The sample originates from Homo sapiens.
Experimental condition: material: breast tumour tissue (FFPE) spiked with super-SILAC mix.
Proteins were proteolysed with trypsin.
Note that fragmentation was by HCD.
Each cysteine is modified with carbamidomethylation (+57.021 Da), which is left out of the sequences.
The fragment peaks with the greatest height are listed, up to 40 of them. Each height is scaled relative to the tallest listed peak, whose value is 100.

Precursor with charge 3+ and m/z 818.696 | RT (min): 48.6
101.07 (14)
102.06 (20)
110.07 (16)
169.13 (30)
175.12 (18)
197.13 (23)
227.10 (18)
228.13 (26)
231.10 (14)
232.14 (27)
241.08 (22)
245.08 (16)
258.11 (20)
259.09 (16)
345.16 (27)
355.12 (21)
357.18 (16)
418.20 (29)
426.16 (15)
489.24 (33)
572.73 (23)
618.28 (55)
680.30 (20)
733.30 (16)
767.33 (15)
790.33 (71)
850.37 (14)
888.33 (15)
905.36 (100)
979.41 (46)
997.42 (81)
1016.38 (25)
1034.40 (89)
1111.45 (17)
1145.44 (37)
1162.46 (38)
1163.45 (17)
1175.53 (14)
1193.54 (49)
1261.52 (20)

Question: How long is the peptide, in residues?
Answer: Its length is 23 residues.

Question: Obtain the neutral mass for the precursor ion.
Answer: 2453.066 Da. Working: subtract the proton mass 1.00728 from the m/z, then multiply by 3.

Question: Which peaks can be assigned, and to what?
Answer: y1 +R 175.12 | y2 +G 232.14 | y4 +GE 418.20 | y5 +A 489.24 | y6 +E 618.28 | y7 +D 733.30 | y8 +G 790.33 | y9 +N(deam) 905.36 | y10 +E 1034.40 | y11 +Q 1162.46 | y12 +V 1261.52 | b2 +EE 259.09 | b6 680.30 | b7 +S 767.33 | b9 +TE 997.42 | b11 +PV 1193.54 | y9-NH3 888.33 | y10-H2O 1016.38 | y11-NH3 1145.44 | y11-H2O 2+ 572.73 | b2-H2O 241.08 | b3-H2O 355.12 | b4-H2O 426.16 | b8-H2O 850.37 | b9-H2O 979.41 | b11-H2O 1175.53 | a1 102.06 | a2 231.10 | internal PV-CO 169.13 | internal PV 197.13 | internal EP 227.10 | internal VQ 228.13 | internal EN(deam) 245.08 | internal QE 258.11 | internal VQE 357.18 | imm. Q 101.07 | imm. H 110.07

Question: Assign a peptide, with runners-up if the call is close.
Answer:
- EENAVHSTEPVVQEN(deam)GDEAGEGR (firm)